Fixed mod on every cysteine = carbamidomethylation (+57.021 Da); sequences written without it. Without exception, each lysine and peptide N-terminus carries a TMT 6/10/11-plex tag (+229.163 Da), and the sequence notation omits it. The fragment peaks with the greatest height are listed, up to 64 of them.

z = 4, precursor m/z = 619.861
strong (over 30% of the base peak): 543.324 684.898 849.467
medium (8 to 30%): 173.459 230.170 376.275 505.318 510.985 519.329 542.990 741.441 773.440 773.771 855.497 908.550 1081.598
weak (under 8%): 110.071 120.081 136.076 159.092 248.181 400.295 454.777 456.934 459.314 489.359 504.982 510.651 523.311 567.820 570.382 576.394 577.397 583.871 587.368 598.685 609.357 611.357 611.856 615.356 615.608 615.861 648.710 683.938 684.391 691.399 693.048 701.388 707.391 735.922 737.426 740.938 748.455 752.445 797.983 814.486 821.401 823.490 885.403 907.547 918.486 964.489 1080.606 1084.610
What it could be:
  KVIIWREEN(+0.98)GTWEK (moderate)
Fragment matches:
* 543.324 = b9+++
* 849.467 = y5
* 376.275 = y1
* 230.170 = cleaved tag
* 505.318 = y2
* 504.982 = b8+++
* 615.861 = parent-NH3++++ 13C
* 691.399 = y3
* 159.092 = imm(W)
* 615.608 = parent-NH3++++
* 964.489 = y6
* 400.295 = b3++
* 615.356 = parent-H2O++++
* 814.486 = b9++
* 683.938 = b7-NH3++
* 748.455 = b8-NH3++

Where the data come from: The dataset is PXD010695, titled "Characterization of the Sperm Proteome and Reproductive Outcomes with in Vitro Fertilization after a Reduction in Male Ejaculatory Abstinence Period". The sample was prepared from Homo sapiens. Sample details: material: sperm from semen; clinical group: normal. Protease for the digest: trypsin. The spectra come from Orbitrap Fusion, and fragmentation was by HCD.